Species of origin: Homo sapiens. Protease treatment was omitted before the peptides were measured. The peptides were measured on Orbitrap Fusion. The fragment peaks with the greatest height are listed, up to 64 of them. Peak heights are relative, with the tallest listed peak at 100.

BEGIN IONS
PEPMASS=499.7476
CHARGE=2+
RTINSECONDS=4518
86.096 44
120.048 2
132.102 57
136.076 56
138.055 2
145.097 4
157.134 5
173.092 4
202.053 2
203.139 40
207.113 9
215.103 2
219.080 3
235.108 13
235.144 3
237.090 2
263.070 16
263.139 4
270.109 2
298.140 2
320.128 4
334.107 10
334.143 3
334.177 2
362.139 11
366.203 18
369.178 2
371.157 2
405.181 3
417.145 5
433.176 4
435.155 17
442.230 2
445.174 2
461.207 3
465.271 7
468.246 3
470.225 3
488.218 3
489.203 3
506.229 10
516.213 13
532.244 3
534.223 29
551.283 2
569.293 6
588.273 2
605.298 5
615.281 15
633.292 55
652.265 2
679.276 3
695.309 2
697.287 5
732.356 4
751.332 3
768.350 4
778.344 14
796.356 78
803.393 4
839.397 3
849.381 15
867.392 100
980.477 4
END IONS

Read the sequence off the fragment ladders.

The precursor m/z of 499.7476 at charge 2+ translates to a neutral mass of 997.481 Da.

Start at 19.018 (water plus a proton) and follow the y series from the C-terminus:
y1 132.102: +113.084 = L/I
y2 203.139: +71.037 = A
y3 366.203: +163.064 = Y
y4 465.271: +99.068 = V
From the last y ion to the whole peptide (MH+): 533.22 = an unresolved gap

b ions, from the N-terminus, starting at a proton (1.007):
b2 173.092: +172.085 = a gap, perhaps A + T
b3 320.128: +147.036 = M(+15.99)
b4 435.155: +115.027 = D
b5 534.223: +99.068 = V
b6 633.292: +99.069 = V
b7 796.356: +163.064 = Y
b8 867.392: +71.036 = A
Taking water and the last b ion from MH+ leaves 113.09 = L/I

What the steps support is [gap 172.085]M(ox)DVVYAL; they leave the rest open. Leu and Ile weigh the same, so both are written L.

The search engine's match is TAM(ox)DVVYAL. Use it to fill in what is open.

The gap of 172.085 is TA, calculated 172.085.
The whole peptide comes to 997.479 Da, against 997.481 measured.

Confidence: confident
Annotated peaks: {"86.10": "Imm-L/I", "132.10": "y1+", "136.08": "Imm-Y", "145.10": "a2+", "173.09": "b2+", "203.14": "y2+", "207.11": "internal-YA-CO", "215.10": "internal-DV", "219.08": "internal-AM(ox)", "235.11": "internal-YA", "235.14": "internal-VY-CO", "263.07": "internal-M(ox)D", "263.14": "internal-VY", "320.13": "b3+", "334.11": "internal-AM(ox)D", "334.18": "internal-VYA", "362.14": "internal-M(ox)DV", "366.20": "y3+", "371.16": "b4-CH4SO+", "417.15": "b4-H2O+", "433.18": "internal-AM(ox)DV", "435.16": "b4+", "461.21": "internal-M(ox)DVV", "465.27": "y4+", "470.23": "b5-CH4SO+", "506.23": "a5+", "516.21": "b5-H2O+", "534.22": "b5+", "569.29": "b6-CH4SO+", "605.30": "a6+", "615.28": "b6-H2O+", "633.29": "b6+", "732.36": "b7-CH4SO+", "778.34": "b7-H2O+", "796.36": "b7+", "803.39": "b8-CH4SO+", "839.40": "a8+", "849.38": "b8-H2O+", "867.39": "b8+"}